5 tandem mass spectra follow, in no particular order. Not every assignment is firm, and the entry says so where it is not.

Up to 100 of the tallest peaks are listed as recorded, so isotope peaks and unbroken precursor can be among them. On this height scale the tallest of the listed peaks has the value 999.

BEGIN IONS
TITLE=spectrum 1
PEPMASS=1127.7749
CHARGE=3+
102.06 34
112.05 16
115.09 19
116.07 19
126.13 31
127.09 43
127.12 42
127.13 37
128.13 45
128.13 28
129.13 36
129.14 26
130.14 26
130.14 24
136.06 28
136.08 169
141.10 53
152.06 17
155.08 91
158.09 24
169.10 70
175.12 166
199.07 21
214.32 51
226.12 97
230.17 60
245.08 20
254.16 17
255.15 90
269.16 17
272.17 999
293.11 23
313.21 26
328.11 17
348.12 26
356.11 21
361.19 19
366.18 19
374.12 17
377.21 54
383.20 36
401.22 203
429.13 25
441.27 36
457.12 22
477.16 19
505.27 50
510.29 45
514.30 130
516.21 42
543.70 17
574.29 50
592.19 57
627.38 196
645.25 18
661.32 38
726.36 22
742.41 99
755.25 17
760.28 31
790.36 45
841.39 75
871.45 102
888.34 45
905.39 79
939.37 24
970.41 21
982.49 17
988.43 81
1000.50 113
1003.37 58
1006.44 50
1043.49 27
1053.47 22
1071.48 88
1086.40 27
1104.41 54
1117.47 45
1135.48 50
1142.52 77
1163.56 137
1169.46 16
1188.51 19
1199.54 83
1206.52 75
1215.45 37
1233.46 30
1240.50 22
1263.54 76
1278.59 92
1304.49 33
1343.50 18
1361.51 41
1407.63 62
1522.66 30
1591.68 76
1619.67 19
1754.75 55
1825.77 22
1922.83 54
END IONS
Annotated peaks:
272.17,y2
401.22,y3
627.38,y5
136.08,Imm-Y
175.12,y1
1163.56,y9
514.30,y4
1000.50,y8
871.45,y7
742.41,y6
226.12,int. AGP
1278.59,y10
155.08,int. GP
255.15,y2-NH3
905.39,b6-H3PO4
1263.54,b10-H3PO4
1591.68,y13-H3PO4
1206.52,b9-H3PO4
169.10,int. PA
1407.63,y11
230.17,whole tag
1003.37,b6
1754.75,y14-H3PO4
1922.83,y16-H3PO4
377.21,b1
1104.41,b7
141.10,int. PA-CO
1135.48,b8-H3PO4
1006.44,b7-H3PO4
505.27,b2
574.29,b3-H3PO4
888.34,b5
790.36,b5-H3PO4
128.13,reporter ion
127.09,int. GP-CO
127.12,reporter ion
1361.51,b10
661.32,b4-H3PO4
127.13,reporter ion
1215.45,b8-H2O
383.20,y3-H2O
129.13,reporter ion
441.27,b2-CH4SO
102.06,Imm-E
1304.49,b9
126.13,reporter ion
1233.46,b8
1522.66,y12
128.13,reporter ion
1086.40,b7-H2O
130.14,reporter ion
129.14,reporter ion
130.14,reporter ion
939.37,b6-CH4SO
158.09,y1-NH3
293.11,int. YE
1240.50,b9-CH4SO
1825.77,y15-H3PO4
356.11,int. EED-H2O
245.08,int. ED
1343.50,b10-H2O
374.12,int. EED
254.16,y2-H2O
982.49,y8-H2O
1169.46,b8-CH4SO
Ranking:
- [+229.1629]-M[+15.9949]QS[+79.9663]SEDTEAGPAYS[+79.9663]DEDYEEDIIEPR: strong, 85%
- [+229.1629]-M[+15.9949]QSS[+79.9663]EDTEAGPAYS[+79.9663]DEDYEEDIIEPR: very weak, 10%
These differ only in where the modification sits.

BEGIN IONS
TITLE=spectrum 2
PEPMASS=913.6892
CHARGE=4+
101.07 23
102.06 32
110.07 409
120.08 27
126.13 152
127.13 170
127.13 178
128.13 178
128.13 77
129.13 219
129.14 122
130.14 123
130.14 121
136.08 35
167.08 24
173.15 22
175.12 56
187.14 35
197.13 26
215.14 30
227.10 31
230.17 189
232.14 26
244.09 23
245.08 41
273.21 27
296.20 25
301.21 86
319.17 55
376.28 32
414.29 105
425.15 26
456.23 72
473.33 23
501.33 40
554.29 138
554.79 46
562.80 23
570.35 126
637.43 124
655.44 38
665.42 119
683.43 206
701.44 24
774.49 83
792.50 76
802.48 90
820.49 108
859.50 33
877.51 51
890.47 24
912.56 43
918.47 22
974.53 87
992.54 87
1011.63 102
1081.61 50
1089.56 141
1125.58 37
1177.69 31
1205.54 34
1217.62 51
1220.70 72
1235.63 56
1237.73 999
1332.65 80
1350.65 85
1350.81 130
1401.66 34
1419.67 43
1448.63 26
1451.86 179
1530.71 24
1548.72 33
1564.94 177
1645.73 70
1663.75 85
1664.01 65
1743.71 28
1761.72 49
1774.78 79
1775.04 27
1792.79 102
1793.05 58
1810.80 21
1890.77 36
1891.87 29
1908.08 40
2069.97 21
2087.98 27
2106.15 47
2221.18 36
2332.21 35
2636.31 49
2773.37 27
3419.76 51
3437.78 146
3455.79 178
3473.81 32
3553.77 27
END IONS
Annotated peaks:
1237.73,y9
110.07,Imm-H
129.13,reporter ion
683.43,b5-H3PO4
230.17,whole tag
1451.86,y11
127.13,reporter ion
128.13,reporter ion
1564.94,y12
127.13,reporter ion
126.13,reporter ion
554.29,b9-H3PO4++
1350.81,y10
570.35,b4-H3PO4
130.14,reporter ion
129.14,reporter ion
130.14,reporter ion
820.49,b6-H3PO4
414.29,b2
1011.63,y7
992.54,b8-H3PO4
301.21,b1
1350.65,b11-H3PO4
128.13,reporter ion
456.23,y4
1220.70,y9-NH3
1664.01,y13
1793.05,y14
175.12,y1
1235.63,b10-H3PO4
319.17,y3
877.51,b7-H3PO4
1761.72,b14-H3PO4
2636.31,y22-H3PO4
2106.15,y17-H3PO4
554.79,b9-H3PO4++ M+1
245.08,int. ED
501.33,b3
1908.08,y15
1890.77,b15-H3PO4
2221.18,y18-H3PO4
187.14,int. LT-CO
1205.54,b9
102.06,Imm-E
227.10,int. PE
215.14,int. LT
2773.37,y23-H3PO4
273.21,a1
1775.04,y14-H2O
197.13,int. LT-H2O
1448.63,b11
232.14,y2
425.15,int. HGDD
890.47,a6
473.33,a3
101.07,Imm-Q
244.09,int. DQ
918.47,b6
Ranking:
- [+229.1629]-ALSS[+79.9663]LHGDDQDS[+79.9663]EDEVLTIPEVK[+229.1629]VHSGR: very strong, 98%

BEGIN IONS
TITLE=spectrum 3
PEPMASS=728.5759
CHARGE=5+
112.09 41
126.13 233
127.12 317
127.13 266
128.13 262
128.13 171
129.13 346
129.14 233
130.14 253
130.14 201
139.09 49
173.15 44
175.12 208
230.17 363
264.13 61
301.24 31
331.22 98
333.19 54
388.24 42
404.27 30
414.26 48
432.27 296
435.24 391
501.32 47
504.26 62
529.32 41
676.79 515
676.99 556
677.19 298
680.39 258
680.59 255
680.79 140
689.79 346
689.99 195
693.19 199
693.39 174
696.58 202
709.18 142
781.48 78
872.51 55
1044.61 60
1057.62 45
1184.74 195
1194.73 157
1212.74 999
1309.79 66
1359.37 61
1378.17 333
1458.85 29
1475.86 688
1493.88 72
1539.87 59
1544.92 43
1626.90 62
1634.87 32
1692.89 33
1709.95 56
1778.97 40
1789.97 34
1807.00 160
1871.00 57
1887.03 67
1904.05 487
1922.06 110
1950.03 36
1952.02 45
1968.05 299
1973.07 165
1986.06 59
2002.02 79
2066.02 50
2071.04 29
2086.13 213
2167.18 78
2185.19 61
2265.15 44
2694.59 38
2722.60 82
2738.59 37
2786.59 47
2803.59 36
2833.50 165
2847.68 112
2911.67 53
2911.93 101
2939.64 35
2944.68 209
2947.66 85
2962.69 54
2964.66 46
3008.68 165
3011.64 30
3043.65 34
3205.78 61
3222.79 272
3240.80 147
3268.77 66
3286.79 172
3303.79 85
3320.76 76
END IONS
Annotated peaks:
1212.74,b7
1475.86,b10-H3PO4
1904.05,b14-H3PO4
435.24,y3
230.17,whole tag
129.13,reporter ion
127.12,reporter ion
1968.05,y16-H3PO4
432.27,b2
127.13,reporter ion
128.13,reporter ion
130.14,reporter ion
126.13,reporter ion
129.14,reporter ion
175.12,y1
130.14,reporter ion
1184.74,a7
128.13,reporter ion
1194.73,b7-H2O
331.22,b1
2002.02,b14
781.48,int. PPTQK[+229.1629]
1309.79,b8
504.26,y4-H3PO4
1626.90,y13-H3PO4
1539.87,y12-H3PO4
1871.00,y15-H3PO4
2066.02,y16
414.26,b2-H2O
501.32,a3
112.09,Imm-R-NH3
529.32,b3
2939.64,b22-H3PO4
404.27,a2
Ranking:
- [+229.1629]-TTPPTQK[+229.1629]PPS[+79.9663]PPM[+15.9949]SGK[+229.1629]GTLGRHS[+79.9663]PYR: strong, 85%
- something else: very weak, 15%

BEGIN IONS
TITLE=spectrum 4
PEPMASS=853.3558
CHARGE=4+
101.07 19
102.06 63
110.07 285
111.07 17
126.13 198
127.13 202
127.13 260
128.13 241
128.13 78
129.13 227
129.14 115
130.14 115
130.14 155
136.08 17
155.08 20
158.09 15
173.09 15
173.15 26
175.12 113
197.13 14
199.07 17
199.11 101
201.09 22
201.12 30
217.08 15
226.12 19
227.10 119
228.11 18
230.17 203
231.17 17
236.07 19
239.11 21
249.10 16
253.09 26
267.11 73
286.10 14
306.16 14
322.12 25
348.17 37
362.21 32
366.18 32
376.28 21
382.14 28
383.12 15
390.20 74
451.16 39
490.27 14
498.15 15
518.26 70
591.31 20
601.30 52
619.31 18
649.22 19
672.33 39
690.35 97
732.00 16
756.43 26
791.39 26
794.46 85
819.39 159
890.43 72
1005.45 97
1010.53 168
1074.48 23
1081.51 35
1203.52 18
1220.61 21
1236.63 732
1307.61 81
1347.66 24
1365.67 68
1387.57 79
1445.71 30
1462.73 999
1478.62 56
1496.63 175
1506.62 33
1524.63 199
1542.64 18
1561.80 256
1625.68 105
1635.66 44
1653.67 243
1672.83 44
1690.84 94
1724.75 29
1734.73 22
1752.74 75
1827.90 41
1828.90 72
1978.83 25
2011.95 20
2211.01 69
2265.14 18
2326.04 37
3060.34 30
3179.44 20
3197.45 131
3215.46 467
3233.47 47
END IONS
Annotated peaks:
1462.73,y10
1236.63,y8
110.07,Imm-H
127.13,reporter ion
1561.80,y11
128.13,reporter ion
129.13,reporter ion
230.17,whole tag
127.13,reporter ion
126.13,reporter ion
1010.53,y6
819.39,b5
130.14,reporter ion
227.10,int. PE
130.14,reporter ion
129.14,reporter ion
175.12,y1
199.11,int. PE-CO
690.35,b4
1005.45,b7
1690.84,y12
794.46,y4
1387.57,y21-H2O++
128.13,reporter ion
390.20,b1
267.11,int. HE
1828.90,y13 M+1
890.43,b6
518.26,b2
1365.67,y9
102.06,Imm-E
601.30,b3-H2O
1672.83,y12-H2O
1827.90,y13
672.33,b4-H2O
348.17,int. HEV-H2O
362.21,a1
366.18,int. HEV
1445.71,y10-NH3
382.14,int. DHE
253.09,int. DH
791.39,a5
1347.66,y9-H2O
1074.48,b8-H3PO4
201.09,int. AE
239.11,int. HE-CO
2011.95,y15-H3PO4
591.31,a3
155.08,int. TA-H2O
101.07,Imm-Q
228.11,int. PE M+1
1203.52,b9-H3PO4
619.31,b3
231.17,whole tag M+1
111.07,Imm-H M+1
199.07,int. ES-H2O
249.10,int. HE-H2O
217.08,int. ES
173.09,int. TA
158.09,y1-NH3
197.13,int. VP
306.16,y2
490.27,a2
Ranking:
- [+229.1629]-C[+57.0215]QTAEADS[+79.9663]ES[+79.9663]DHEVPEPESEMK[+229.1629]MR: very strong, 99%

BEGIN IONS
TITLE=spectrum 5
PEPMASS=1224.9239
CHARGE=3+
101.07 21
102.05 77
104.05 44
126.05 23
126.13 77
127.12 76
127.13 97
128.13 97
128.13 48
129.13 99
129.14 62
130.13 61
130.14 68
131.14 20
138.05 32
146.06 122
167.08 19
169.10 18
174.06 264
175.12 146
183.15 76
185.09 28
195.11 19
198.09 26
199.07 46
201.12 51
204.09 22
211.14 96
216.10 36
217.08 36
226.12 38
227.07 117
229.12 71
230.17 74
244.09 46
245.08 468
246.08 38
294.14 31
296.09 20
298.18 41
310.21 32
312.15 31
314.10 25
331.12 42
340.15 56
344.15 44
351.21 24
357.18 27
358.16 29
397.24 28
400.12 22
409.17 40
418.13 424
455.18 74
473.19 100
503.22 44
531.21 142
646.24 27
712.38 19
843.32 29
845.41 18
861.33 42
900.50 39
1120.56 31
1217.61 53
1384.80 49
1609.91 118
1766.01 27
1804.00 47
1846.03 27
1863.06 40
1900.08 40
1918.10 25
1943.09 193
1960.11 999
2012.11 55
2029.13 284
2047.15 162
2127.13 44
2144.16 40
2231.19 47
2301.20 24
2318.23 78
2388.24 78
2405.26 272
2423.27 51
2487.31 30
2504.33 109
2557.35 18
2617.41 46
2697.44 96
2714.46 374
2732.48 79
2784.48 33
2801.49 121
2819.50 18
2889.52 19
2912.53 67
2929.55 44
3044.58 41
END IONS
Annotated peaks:
1960.11,y14
245.08,int. ED
418.13,b3
2714.46,y22-H3PO4
2029.13,y15-H2O
2405.26,y19-H3PO4
174.06,b1
1943.09,y14-NH3
2047.15,y15
175.12,y1
531.21,b4
146.06,a1
2801.49,y23-H3PO4
1609.91,y11
227.07,int. ED-H2O
2504.33,y20-H3PO4
473.19,int. EDLD
129.13,reporter ion
127.13,reporter ion
128.13,reporter ion
211.14,int. PL
2318.23,y18-H3PO4
126.13,reporter ion
102.05,Imm-E
183.15,int. PL-CO
127.12,reporter ion
230.17,whole tag
229.12,int. DL
130.14,reporter ion
129.14,reporter ion
130.13,reporter ion
340.15,int. EDL-H2O
201.12,int. DL-CO
1384.80,y9
128.13,reporter ion
2231.19,y17-H3PO4
244.09,int. DQ
2617.41,y21-H3PO4
104.05,Imm-M
503.22,a4
344.15,int. DLD
2929.55,y24-H3PO4
331.12,int. DQS
861.33,b7
3044.58,y25-H3PO4
298.18,int. SPL
1863.06,y13
2144.16,y16-H2O
226.12,int. PQ
246.08,int. ED M+1
217.08,int. ED-CO
216.10,int. QS
310.21,int. PLV
843.32,b7-H2O
358.16,int. EDL
185.09,int. SP
397.24,int. SPLV
1766.01,y12
357.18,int. LDQ
1846.03,y13-NH3
646.24,b5
198.09,int. QS-H2O
351.21,int. PPR
400.12,b3-H2O
101.07,Imm-Q
131.14,reporter ion
195.11,int. PP
167.08,int. SP-H2O
712.38,y5
169.10,int. PA
Ranking:
- [+42.0106]-MEDLDQSPLVSSS[+79.9663]DSPPRPQPAFK[+229.1629]YQFVR: very weak, 35%
- [+42.0106]-MEDLDQSPLVSSSDS[+79.9663]PPRPQPAFK[+229.1629]YQFVR: very weak, 30%
- [+42.0106]-MEDLDQSPLVSS[+79.9663]SDSPPRPQPAFK[+229.1629]YQFVR: very weak, 20%
- [+42.0106]-MEDLDQSPLVS[+79.9663]SSDSPPRPQPAFK[+229.1629]YQFVR: very weak, 10%
These differ only in where the modification sits.

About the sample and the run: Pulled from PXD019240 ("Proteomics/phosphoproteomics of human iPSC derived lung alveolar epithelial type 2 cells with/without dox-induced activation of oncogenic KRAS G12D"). The sample material stems from Homo sapiens. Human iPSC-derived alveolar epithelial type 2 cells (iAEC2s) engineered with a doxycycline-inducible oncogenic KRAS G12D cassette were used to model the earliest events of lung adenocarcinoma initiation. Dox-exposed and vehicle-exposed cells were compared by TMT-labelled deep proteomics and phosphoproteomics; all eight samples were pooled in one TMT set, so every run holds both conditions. Proteolysis: trypsin. The spectra were recorded on Q Exactive HF-X. The peak lists were processed by MaxQuant, which moves fragments of known charge to their 1+ m/z.